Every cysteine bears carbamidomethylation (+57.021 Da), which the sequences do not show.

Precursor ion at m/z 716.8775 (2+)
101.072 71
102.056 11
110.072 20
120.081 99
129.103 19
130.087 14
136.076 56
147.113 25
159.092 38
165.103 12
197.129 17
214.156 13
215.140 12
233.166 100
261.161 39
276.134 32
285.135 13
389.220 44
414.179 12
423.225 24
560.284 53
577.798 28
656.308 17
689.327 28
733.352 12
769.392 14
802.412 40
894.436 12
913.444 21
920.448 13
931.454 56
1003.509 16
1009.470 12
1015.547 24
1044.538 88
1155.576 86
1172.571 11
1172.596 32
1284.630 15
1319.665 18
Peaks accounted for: 147.113 -> y1 +K, 423.225 -> y3 +FE, 560.284 -> y4 +H, 689.327 -> y5 +E, 802.412 -> y6 +L, 931.454 -> y7 +E, 1044.538 -> y8 +L, 1172.596 -> y9 +Q, 1319.665 -> y10 +F, 261.161 -> b2 +LF, 389.220 -> b3 +Q, 129.103 -> y1-H2O, 130.087 -> y1-NH3, 913.444 -> y7-H2O, 1155.576 -> y9-NH3, 577.798 -> y9-H2O++, 233.166 -> a2, 276.134 -> int(FQ), 285.135 -> int(HF), 414.179 -> int(EHF), 101.072 -> immonium Q, 102.056 -> immonium E, 110.072 -> immonium H, 120.081 -> immonium F
Match: LFQLELEHFEK
How sure: confident, 99%
Next best: none in contention
Modifications: none
Chemical formula: C68H101N15O19
Intensity explained: 77%
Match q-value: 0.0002
Taxon: Streptomyces rimosus
Order not shown by the fragments: F9-E10

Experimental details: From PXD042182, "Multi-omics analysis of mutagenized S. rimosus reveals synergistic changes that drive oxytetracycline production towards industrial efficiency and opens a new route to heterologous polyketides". Biological source: Streptomyces rimosus subsp. rimosus. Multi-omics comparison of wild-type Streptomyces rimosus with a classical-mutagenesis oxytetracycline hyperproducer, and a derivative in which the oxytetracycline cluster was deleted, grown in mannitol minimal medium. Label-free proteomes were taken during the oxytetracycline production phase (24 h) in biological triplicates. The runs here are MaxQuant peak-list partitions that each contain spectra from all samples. Sample conditions: material: cells. The digest was prepared with trypsin. Which instrument? Q Exactive HF. Processing: isotope clusters collapsed and converted to charge 1; other peaks left as measured.